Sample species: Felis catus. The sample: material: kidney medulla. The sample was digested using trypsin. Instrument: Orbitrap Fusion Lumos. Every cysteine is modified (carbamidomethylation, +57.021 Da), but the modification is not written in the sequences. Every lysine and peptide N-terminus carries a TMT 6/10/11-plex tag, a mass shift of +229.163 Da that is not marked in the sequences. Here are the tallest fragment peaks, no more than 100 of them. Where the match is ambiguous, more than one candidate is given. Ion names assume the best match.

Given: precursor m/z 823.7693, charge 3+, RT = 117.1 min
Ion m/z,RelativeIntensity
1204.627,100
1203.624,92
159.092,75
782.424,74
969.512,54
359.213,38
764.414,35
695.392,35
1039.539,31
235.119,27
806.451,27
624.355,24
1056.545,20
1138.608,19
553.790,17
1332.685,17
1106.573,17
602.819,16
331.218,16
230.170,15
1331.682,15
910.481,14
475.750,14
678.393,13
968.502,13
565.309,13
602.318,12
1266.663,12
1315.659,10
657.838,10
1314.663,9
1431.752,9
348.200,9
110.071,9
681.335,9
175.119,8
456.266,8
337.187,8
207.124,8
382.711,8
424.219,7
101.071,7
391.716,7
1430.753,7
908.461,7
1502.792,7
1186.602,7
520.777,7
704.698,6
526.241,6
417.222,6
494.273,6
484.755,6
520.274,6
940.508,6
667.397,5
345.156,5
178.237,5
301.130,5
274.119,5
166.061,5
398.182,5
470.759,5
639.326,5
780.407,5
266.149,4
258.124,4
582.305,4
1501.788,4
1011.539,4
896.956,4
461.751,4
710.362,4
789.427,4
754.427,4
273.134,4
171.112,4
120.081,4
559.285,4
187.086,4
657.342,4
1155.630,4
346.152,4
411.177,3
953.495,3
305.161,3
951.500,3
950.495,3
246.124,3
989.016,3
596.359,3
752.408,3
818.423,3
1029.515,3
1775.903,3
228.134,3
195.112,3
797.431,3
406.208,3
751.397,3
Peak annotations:
y1 +R: 175.119
y4 +TAF: 494.273
y5 +A: 565.309
y6 +L: 678.393
y7 +Q: 806.451
y8 +Y: 969.512
y9 +H: 1106.573
y9^2: 553.790
y10 +P: 1203.624
y10^2: 602.318
y11 +Q: 1331.682
y12 +V: 1430.753
y13 +A: 1501.788
y13^2: 751.397
b1 +E: 359.213
b2 +P: 456.266
b4 +PA: 624.355
b5 +A: 695.392
b6 +S: 782.424
b7 +W: 968.502
b8 +A: 1039.539
b9 +V: 1138.608
b10 +Q: 1266.663
y2-NH3: 305.161
y7-NH3: 789.427
y8-H2O: 951.500
y10-NH3: 1186.602
y11-NH3: 1314.663
y11-H2O^2: 657.342
y11-NH3^2: 657.838
b6-H2O: 764.414
b7-H2O: 950.495
a1: 331.218
a4: 596.359
a5: 667.397
a6: 754.427
a7: 940.508
a8: 1011.539
int AV: 171.112
int PP: 195.112
int PH-CO: 207.124
int VQ: 228.134
int PH: 235.119
int SW-CO: 246.124
int WA: 258.124
int PPA: 266.149
int HY-CO: 273.134
int SW: 274.119
int HY: 301.130
int PPAA: 337.187
int ASW: 345.156
int PHY: 398.182
int PPAAS: 424.219
int QPHY: 526.241
int PHYQL: 639.326
int PHYQLA: 710.362
Imm-Q: 101.071
Imm-H: 110.071
Imm-F: 120.081
Imm-W: 159.092
whole tag: 230.170
y10^2 iso1: 602.819
y10 iso1: 1204.627
y11-NH3 iso1: 1315.659
y11 iso1: 1332.685
y12 iso1: 1431.752
y13 iso1: 1502.792
Candidates:
  EPPAASWAVQPHYQLATAFR [secure]
PTMs: only the fixed ones; Precursor mass error: +2.3 ppm; Share of listed intensity explained: 85%; Protein: Xaa-Arg dipeptidase (PM20D2, A0ABI7XM68); Organism: Felis catus; Order not shown by the fragments: P3-A4, T17-F19